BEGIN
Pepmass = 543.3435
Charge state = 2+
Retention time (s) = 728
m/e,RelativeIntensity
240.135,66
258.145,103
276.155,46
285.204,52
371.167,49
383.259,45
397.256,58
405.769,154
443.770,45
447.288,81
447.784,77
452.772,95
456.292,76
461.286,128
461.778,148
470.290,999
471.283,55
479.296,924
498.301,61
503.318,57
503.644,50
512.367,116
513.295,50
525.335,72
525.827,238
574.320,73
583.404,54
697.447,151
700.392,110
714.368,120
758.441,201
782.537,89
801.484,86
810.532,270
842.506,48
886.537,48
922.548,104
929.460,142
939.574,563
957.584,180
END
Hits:
* KRVKANLEK (confidence 0.99)
PTMs: none
Formula: C47H88N16O13
Calculated monoisotopic mass: 1084.6717 Da
Mass error: +0.7 ppm
Matched intensity: 71%
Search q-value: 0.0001
Observed mass: 1084.672 Da
Stretches of unproven order: V3-K4
Ion assignments: 276.16 [y2], 574.32 [y5], 801.48 [y7], 957.58 [y8], 479.30 [y8(2+)], 285.20 [b2], 512.37 [b4], 583.40 [b5], 697.45 [b6], 810.53 [b7], 405.77 [b7(2+)], 939.57 [b8], 470.29 [b8(2+)], 258.15 [y2-H2O], 397.26 [b7-NH3(2+)], 922.55 [b8-NH3], 461.29 [b8-H2O(2+)], 461.78 [b8-NH3(2+)], 782.54 [a7]

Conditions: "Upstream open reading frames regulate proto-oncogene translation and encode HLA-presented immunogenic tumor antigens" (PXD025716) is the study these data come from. The sample was sourced from Homo sapiens. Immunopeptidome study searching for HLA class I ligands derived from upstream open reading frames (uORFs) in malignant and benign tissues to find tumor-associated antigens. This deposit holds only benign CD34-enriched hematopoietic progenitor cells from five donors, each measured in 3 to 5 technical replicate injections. The sample: material: CD34-enriched hematopoietic progenitor cells from mobilized blood; clinical group: benign (no hematological malignancy); extract: HLA class I peptides (W6/32 immunoaffinity); method: nano-LC-MS/MS, Orbitrap Fusion Lumos, CID, positive. No protease was used to prepare these peptides. The method of fragmentation was CID.